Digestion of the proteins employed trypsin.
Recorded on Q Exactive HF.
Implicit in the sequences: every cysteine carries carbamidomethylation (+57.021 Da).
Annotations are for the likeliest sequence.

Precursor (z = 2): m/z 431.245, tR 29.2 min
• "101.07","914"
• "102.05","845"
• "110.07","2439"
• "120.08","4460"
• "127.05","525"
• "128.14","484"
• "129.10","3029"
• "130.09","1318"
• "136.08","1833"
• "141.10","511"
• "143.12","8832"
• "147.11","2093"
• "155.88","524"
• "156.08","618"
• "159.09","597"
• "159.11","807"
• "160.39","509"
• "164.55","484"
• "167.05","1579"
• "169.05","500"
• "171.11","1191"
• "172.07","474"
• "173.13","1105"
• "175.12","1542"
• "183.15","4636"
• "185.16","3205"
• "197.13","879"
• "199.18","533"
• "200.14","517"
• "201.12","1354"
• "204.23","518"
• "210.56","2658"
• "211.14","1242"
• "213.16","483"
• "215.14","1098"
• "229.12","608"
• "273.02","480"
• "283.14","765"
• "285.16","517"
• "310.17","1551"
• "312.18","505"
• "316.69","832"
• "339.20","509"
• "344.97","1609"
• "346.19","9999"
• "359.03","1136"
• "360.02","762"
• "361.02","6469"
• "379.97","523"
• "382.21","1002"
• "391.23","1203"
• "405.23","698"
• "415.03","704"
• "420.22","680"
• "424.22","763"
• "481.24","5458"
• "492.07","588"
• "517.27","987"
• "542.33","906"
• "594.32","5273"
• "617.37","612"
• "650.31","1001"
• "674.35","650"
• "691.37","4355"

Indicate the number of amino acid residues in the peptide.
The peptide is 8 residues long.

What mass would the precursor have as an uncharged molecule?
860.475 Da; that is (m/z − 1.00728) times 2.

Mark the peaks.
y1+ +K	147.11
y2+ +Y	310.17
y3+ +N	424.22
y4+ +G	481.24
y5+ +L	594.32
y6+ +P	691.37
y6++	346.19
b2+ +GI	171.11
y1-H2O+	129.10
y1-NH3+	130.09
y6-NH3+	674.35
a2+	143.12
int(GN)	172.07
int(IP-CO)	183.15
int(IP)	211.14
int(LGN)	285.16
int(PLGN)	382.21
Imm-Y	136.08

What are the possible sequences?
1) GIPLGNYK, near certain, 99%

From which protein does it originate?
Protocadherin-like protein (LOC116305383, A0A6P8IZC5, Actinia tenebrosa), residues 3357 to 3364.

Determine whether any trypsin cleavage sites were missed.
No missed cleavages.